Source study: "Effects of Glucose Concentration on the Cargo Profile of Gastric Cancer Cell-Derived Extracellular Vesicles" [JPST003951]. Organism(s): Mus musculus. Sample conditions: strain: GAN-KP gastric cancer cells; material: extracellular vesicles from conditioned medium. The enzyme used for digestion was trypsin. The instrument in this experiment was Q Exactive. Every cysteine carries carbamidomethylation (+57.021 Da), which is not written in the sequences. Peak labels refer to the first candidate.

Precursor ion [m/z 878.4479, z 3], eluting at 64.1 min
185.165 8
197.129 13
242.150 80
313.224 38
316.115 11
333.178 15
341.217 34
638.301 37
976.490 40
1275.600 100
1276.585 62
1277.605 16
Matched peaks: 333.178 is y3 +KAD | 976.490 is y8 | 1275.600 is y11 +PSD | 638.301 is y11 2+ | 242.150 is b3 +AGL | 341.217 is b4 +V | 313.224 is a4 | 316.115 is internal-EDA
Possible sequences:
1) AGLVVEDALFETLPSDVREQMKAD, 0.60
Neutral mass: 2632.322 Da